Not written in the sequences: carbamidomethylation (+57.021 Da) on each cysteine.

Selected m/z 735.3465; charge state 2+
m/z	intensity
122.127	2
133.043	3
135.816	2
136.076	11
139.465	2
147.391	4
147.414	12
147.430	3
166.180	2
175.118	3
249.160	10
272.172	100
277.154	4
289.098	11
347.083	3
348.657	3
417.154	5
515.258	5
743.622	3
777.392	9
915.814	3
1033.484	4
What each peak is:
ion	m/z
y1	175.118
y2	272.172
y5	515.258
y7	777.392
b2	277.154
a2	249.160
internal-CQ	289.098
internal-CQQ	417.154
imm(C(cam))	133.043
imm(Y)	136.076
ID: YLCQQYVAGDPR
How sure: fairly high
Competing matches: none found
Modified residues: only the fixed ones
Chemical formula: C64H96N18O20S
Explained intensity: 79%

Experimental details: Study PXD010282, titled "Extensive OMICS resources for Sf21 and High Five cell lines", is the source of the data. Species listed for the study: Spodoptera frugiperda and Trichoplusia ni. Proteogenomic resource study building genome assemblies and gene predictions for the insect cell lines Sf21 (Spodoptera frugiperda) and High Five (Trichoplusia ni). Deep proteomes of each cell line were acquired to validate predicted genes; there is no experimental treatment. Experimental condition: strain: High Five; material: cells; extract: tryptic peptides, high pH reversed-phase prefractionated; method: MaxQuant Andromeda peak list, HCD FTMS. Digestion protease: trypsin. Fragment m/z values are singly charged equivalents where a charge could be assigned, and as recorded otherwise.